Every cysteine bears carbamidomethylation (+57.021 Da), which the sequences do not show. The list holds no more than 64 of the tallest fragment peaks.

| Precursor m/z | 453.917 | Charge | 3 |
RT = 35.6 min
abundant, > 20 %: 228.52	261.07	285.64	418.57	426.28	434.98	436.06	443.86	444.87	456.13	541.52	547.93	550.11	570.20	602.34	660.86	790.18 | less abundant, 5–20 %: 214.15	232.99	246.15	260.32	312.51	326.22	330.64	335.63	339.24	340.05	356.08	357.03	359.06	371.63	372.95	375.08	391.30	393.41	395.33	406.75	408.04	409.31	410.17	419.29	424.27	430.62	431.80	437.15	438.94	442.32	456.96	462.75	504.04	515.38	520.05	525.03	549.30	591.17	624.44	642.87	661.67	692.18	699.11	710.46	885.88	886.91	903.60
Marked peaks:
246.15,y2 +AR
359.06,y3 +L
456.13,y4 +P
570.20,y5 +N
285.64,y5^2
699.11,y6 +E
406.75,y7^2 +I
550.11,y10^2 +SAE
261.07,b2 +FI
547.93,b5 +SAE
790.18,b7 +IE
443.86,b8-H2O^2
232.99,a2
456.96,y4+i
Peptide call: FISAEIENPLAR (almost certain, 99%)
Modifications: none; Matched intensity: 35%; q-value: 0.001; From protein: Chaperone protein ClpB (clpB, A0A2T5IAE4); Observed mass: 1358.729 Da; Order taken from the database: F1-I2, S3-E5, A11-R12

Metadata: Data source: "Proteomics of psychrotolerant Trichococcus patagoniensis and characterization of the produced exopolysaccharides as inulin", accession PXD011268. Sample: Trichococcus patagoniensis. Sample details: strain: DSM 18806T; material: cells; treatment: growth at 0 °C; extract: French press lysate, in-gel tryptic digest; fraction: gel slice a. Proteins were digested with trypsin. How were the spectra acquired? On LTQ Orbitrap, using CID. Expect fragment mass errors of up to 0.5 m/z.